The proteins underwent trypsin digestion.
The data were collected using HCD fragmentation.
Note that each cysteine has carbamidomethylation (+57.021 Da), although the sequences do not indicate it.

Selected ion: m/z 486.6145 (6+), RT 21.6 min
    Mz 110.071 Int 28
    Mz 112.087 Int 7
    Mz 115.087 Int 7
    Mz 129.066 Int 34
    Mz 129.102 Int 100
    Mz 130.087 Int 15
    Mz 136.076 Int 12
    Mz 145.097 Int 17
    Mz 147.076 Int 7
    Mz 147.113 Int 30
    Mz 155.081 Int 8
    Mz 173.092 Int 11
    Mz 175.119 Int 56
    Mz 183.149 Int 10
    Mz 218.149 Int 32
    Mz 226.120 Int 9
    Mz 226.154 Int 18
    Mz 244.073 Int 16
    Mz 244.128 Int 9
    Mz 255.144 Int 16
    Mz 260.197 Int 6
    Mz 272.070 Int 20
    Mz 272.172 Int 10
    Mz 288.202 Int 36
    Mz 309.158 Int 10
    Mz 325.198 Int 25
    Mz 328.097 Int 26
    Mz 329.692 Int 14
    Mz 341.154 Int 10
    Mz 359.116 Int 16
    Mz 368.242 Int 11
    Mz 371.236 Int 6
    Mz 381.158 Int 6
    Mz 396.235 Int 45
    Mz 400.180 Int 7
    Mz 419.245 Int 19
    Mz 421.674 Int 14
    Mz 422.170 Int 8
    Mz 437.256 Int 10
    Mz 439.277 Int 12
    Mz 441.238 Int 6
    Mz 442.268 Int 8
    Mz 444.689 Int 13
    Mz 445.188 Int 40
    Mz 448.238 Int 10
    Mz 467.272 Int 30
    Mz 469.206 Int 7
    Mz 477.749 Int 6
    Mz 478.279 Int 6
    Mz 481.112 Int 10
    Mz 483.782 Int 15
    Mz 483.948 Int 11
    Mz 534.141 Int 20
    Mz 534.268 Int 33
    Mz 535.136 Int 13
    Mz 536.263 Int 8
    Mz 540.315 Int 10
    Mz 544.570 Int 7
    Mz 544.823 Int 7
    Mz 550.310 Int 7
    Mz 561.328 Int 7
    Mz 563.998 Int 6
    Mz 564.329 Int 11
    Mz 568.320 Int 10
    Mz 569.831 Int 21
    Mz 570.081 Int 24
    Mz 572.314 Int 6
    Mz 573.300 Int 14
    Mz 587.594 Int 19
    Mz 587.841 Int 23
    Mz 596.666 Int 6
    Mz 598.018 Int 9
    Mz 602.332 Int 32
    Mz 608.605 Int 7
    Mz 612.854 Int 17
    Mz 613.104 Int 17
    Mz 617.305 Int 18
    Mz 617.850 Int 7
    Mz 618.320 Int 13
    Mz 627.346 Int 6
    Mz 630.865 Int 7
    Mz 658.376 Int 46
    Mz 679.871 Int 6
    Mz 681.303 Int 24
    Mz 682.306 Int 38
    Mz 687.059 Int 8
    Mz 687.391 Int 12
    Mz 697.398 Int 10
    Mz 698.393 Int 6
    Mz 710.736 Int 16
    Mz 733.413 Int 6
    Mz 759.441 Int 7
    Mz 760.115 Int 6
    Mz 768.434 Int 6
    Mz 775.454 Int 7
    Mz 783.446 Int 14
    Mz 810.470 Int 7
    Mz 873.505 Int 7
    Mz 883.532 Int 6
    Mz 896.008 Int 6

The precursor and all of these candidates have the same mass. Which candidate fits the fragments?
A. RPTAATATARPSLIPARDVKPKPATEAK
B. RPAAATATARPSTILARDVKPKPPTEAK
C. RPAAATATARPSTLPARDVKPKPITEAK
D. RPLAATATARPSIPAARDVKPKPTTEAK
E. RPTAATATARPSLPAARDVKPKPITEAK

C, RPAAATATARPSTLPARDVKPKPITEAK.

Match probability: 99%
Annotated peaks: 129.102: y1-H2O, 658.376: y6, 396.235: b4, 218.149: y2, 602.332: b18³⁺, 147.113: y1, 467.272: b5, 325.198: b3, 130.087: y1-NH3, 483.782: precursor-NH3⁶⁺, 329.692: y6²⁺, 439.277: a5, 368.242: a4, 483.948: precursor-NH3⁶⁺ M+1, 448.238: y4, 568.320: b6, 244.128: int(AAT), 226.120: int(AAT-H2O), 442.268: y8²⁺, 759.441: y21³⁺, 550.310: b6-H2O, 112.087: R-NH3 immonium, 775.454: y14²⁺, 561.328: y5, 883.532: y8